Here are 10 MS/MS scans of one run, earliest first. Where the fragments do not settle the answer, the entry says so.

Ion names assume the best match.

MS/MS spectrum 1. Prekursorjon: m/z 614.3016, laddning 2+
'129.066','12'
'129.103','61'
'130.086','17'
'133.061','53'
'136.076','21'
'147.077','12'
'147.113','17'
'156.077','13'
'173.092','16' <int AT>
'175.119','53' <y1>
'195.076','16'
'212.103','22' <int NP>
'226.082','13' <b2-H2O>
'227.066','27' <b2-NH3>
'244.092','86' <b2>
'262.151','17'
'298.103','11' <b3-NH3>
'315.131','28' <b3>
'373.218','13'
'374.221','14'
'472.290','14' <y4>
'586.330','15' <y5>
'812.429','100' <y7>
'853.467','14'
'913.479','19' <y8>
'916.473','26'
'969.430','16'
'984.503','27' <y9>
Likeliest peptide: DQATPENPTVR (confident)
Modifications: none
Precursor neutral mass: 1226.589 Da
Cleavage: one end was not made by the enzyme
Order not shown by the fragments: D1-Q2, P5-E6, P8-V10

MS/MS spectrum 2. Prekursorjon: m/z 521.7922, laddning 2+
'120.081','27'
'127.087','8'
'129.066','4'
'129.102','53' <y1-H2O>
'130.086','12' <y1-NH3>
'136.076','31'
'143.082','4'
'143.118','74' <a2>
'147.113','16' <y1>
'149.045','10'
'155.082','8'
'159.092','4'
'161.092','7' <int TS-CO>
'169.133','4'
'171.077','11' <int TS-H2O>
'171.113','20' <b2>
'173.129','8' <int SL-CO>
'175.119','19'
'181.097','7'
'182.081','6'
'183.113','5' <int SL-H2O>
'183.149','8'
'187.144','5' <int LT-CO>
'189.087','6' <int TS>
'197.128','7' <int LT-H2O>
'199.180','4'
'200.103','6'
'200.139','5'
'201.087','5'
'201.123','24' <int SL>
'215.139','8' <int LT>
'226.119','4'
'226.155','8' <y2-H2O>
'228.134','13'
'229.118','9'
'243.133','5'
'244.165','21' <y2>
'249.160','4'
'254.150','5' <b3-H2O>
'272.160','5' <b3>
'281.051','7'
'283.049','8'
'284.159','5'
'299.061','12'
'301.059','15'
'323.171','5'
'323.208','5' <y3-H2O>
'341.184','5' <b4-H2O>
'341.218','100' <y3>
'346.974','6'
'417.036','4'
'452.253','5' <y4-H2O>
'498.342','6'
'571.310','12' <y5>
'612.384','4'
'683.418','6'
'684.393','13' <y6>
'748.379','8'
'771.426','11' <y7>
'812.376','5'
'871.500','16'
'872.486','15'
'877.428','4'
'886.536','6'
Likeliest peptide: GLTSLTEPPK (confident)
Modifications: none
Precursor neutral mass: 1041.570 Da
Cleavage: one end was not made by the enzyme
Order not shown by the fragments: G1-L2, T6-E7

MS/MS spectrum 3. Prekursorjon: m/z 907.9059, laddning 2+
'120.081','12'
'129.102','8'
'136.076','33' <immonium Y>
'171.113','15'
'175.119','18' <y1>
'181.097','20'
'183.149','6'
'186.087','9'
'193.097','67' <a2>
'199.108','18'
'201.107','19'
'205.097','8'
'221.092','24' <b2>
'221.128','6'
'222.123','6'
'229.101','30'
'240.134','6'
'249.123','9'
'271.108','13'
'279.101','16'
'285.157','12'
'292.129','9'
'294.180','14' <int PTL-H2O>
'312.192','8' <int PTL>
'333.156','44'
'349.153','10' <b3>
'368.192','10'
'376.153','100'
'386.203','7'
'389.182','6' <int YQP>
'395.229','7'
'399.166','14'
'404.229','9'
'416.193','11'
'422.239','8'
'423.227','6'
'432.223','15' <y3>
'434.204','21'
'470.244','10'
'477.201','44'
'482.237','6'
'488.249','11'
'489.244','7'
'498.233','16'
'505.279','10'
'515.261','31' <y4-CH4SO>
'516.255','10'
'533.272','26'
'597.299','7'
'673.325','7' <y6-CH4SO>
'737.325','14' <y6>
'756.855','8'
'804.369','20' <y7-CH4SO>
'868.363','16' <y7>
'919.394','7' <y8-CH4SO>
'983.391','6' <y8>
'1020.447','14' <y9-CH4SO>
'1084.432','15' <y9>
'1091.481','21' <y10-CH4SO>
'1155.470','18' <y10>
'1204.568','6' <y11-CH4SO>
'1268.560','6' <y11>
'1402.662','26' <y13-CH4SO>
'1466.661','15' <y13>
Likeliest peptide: GYQPTLATDMGTM[Oxidation]QER (confident)
Modifications: oxidation on M13
Precursor neutral mass: 1813.797 Da
Cleavage: one end was not made by the enzyme
Order not shown by the fragments: G1-Y2, P4-T5, G11-M13, Q14-E15

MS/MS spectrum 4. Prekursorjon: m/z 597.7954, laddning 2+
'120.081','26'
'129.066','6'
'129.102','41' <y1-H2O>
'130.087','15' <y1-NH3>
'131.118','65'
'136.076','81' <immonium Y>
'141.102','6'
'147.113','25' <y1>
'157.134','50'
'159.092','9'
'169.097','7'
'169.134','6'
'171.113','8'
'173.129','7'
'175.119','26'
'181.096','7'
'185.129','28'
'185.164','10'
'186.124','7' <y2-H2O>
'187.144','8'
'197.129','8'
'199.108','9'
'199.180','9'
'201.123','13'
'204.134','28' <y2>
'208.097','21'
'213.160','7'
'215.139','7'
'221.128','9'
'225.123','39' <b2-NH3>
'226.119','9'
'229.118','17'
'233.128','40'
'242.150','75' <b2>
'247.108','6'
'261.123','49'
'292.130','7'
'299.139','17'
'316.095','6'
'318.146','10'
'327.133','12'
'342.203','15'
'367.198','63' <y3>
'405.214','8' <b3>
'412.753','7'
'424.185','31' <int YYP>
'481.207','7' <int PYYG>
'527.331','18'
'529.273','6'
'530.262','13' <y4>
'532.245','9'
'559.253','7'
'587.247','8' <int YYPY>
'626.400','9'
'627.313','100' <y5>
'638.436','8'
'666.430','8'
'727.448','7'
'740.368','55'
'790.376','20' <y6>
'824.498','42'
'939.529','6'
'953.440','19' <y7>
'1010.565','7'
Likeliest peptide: LQYYPYYGK (confident)
Modifications: none
Precursor neutral mass: 1193.576 Da
Cleavage: one end was not made by the enzyme
Order not shown by the fragments: L1-Q2

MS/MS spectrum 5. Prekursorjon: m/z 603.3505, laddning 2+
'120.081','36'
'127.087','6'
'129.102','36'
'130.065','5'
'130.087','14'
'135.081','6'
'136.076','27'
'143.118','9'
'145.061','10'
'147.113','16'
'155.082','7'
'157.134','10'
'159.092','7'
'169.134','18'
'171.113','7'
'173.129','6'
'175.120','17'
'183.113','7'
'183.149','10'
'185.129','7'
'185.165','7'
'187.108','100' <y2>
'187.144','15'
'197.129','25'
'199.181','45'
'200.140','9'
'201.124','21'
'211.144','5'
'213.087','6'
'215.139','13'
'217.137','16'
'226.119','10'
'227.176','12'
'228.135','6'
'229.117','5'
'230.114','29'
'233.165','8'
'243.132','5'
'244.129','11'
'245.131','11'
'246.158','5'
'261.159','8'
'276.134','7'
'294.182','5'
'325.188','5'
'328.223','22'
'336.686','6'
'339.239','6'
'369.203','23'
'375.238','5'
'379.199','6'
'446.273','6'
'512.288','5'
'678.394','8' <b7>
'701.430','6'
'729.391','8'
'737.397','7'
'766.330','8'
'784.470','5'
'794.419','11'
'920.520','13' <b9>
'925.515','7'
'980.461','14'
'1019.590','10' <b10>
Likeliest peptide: KGPAPLNLEVPA (possible)
Precursor neutral mass: 1204.686 Da

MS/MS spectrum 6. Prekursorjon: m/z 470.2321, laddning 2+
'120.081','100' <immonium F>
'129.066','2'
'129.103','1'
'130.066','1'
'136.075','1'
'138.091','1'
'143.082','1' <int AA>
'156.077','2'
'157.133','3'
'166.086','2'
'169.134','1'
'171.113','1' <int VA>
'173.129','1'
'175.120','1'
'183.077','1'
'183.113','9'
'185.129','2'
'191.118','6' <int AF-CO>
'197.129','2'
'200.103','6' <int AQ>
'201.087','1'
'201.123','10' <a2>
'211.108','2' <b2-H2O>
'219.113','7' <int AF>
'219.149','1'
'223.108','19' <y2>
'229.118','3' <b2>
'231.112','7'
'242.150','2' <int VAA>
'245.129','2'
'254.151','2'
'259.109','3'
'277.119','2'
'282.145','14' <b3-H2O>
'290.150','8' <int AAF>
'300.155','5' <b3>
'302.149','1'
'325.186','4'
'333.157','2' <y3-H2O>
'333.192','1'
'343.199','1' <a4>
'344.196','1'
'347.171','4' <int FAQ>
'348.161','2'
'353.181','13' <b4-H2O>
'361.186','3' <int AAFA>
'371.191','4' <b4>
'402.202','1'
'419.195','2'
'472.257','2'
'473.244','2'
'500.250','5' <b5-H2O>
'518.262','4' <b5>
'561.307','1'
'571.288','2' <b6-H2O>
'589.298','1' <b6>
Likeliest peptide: EVAAFAQFG (confident)
Modifications: none
Precursor neutral mass: 938.450 Da
Cleavage: one end was not made by the enzyme
Order not shown by the fragments: E1-V2, F8-G9

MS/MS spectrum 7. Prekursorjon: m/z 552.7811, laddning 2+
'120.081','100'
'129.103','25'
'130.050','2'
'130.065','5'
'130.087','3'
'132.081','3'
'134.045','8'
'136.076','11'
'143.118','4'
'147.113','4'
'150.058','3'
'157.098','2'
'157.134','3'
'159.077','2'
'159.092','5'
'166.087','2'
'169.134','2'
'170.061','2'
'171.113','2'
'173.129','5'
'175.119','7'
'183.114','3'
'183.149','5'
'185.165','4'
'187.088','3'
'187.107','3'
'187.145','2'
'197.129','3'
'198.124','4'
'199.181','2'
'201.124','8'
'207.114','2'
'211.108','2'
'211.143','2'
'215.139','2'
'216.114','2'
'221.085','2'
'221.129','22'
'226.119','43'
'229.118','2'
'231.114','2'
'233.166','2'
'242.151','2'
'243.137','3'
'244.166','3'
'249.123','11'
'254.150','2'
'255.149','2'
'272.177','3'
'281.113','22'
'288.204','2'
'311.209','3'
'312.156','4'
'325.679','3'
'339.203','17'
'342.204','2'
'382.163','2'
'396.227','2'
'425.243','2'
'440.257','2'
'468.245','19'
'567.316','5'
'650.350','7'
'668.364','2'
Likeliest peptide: none found
Precursor neutral mass: 1103.548 Da

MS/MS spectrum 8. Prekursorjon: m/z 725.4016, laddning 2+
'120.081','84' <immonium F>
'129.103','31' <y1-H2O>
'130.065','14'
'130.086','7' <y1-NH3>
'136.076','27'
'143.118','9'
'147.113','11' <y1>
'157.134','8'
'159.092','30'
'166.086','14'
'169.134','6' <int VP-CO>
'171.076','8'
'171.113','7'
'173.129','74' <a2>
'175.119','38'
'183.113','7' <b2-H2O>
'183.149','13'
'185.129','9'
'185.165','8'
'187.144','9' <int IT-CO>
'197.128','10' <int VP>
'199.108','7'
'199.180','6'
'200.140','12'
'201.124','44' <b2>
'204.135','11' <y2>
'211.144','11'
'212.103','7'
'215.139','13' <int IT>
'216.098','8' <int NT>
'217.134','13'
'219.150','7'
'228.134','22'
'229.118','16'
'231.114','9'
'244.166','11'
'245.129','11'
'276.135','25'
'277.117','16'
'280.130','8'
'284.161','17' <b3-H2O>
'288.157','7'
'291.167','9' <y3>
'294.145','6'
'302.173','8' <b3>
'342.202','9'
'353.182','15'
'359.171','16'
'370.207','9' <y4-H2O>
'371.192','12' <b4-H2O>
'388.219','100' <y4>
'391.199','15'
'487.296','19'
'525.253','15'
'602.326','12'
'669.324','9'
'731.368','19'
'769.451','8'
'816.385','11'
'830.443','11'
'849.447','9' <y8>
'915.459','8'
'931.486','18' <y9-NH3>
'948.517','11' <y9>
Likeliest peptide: SITSLVNTFVPSGK (confident)
Modifications: none
Precursor neutral mass: 1448.789 Da
Cleavage: one end was not made by the enzyme
Order not shown by the fragments: S1-I2, S4-L5, N7-V10

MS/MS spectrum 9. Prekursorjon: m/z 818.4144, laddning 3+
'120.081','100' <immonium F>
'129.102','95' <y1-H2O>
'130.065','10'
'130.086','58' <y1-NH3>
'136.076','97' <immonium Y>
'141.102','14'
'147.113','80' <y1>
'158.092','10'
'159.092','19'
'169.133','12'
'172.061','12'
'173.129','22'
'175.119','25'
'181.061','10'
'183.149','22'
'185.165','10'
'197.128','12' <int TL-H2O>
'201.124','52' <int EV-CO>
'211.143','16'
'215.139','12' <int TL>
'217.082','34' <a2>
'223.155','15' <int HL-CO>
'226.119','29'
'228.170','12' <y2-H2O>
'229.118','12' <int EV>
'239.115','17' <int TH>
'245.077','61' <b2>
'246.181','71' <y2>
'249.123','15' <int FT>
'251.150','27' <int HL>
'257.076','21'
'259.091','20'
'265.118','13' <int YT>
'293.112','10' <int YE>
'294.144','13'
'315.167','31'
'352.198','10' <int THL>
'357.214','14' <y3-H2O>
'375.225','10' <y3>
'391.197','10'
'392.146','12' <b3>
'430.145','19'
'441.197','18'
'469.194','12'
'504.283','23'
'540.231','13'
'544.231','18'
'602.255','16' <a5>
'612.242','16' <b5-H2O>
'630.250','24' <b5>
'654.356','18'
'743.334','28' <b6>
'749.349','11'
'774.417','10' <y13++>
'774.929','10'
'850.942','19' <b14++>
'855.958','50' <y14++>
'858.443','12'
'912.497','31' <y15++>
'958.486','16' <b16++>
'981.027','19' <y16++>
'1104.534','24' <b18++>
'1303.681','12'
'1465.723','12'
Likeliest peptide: DEFTHLYTLIVRPDNTYEVK (confident)
Modifications: none
Precursor neutral mass: 2452.221 Da
Cleavage: one end was not made by the enzyme
Order not shown by the fragments: D1-E2, T8-D14, N15-T16

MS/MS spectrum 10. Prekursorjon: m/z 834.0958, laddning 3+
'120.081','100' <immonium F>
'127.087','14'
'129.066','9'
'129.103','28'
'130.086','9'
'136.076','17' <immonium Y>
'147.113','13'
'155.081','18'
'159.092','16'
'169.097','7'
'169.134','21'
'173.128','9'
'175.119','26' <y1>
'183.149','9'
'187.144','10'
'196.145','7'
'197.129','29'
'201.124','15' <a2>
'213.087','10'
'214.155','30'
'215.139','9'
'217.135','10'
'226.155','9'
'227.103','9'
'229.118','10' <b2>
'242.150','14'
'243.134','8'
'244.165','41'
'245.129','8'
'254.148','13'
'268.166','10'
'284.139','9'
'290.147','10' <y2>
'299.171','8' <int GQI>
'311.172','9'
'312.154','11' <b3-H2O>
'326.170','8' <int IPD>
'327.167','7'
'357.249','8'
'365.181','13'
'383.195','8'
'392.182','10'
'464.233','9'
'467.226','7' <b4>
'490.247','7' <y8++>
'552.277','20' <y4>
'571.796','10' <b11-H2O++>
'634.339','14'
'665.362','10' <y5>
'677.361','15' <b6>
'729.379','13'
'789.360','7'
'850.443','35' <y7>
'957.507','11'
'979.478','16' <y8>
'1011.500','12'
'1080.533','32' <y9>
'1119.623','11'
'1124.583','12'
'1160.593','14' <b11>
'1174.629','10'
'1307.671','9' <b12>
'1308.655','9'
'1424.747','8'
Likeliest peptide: DITHPIPDLTGFITEGQIYVDR (confident)
Modifications: none
Precursor neutral mass: 2499.266 Da
Cleavage: one end was not made by the enzyme
Order not shown by the fragments: D1-I2, T3-H4, P5-I6, P7-G11, G16-Q17, Y19-V20

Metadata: The sample derives from Mus musculus. The study examines how loss of complex I subunit NDUFS4, in a mouse model of Leigh syndrome, affects complex I structure, assembly and function. This dataset gives label-free relative quantification of proteins in kidney mitochondrial membranes from wild-type and ndufs4 knockout littermates, with repeated injections of one sample per genotype. Kidney mitochondrial membranes (20 µg) digested with trypsin in 0.5% deoxycholate for 48 h; deoxycholate removed by ethyl acetate extraction; nano C18 reverse-phase LC, 84 min gradient; Q Exactive Plus, HCD top-10 DDA, label-free. Conditions of this sample: material: kidney mitochondrial membranes; genotype: wild type; health: healthy; time: age 4-5 weeks. Digest: trypsin. The spectra were recorded with HCD fragmentation.